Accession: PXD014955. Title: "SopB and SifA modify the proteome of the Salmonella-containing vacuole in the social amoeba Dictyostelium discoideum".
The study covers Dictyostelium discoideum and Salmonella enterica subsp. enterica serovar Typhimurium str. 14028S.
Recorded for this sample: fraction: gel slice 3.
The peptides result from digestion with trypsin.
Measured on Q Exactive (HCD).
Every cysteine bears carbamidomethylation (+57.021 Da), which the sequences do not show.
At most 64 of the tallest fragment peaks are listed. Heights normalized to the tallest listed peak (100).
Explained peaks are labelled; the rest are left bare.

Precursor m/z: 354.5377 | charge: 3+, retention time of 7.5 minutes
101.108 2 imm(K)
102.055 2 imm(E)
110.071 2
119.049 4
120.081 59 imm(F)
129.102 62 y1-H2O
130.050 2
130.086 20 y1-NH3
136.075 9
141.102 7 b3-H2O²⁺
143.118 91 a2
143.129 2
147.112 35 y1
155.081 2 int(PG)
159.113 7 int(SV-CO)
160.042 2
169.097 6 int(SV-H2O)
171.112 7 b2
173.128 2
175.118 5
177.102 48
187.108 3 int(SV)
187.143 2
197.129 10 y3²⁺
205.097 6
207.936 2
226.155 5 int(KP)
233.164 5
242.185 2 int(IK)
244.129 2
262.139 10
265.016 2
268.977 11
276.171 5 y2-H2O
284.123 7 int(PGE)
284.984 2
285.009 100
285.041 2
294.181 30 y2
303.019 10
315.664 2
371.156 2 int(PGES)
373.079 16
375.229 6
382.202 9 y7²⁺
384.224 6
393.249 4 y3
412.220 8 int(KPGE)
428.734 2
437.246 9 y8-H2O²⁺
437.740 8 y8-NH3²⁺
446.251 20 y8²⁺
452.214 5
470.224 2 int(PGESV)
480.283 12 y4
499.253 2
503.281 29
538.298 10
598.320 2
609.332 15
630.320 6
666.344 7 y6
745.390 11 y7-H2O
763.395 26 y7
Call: GIKPGESVFK (prob. 99%)
PTMs: none
Monoisotopic mass: 1060.5917 Da
Bonds covered: 7 of 9
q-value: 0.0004
Organism: Dictyostelium discoideum
Measured neutral mass: 1060.591 Da
Order not fixed by the main ion series: G1-I2, G5-E6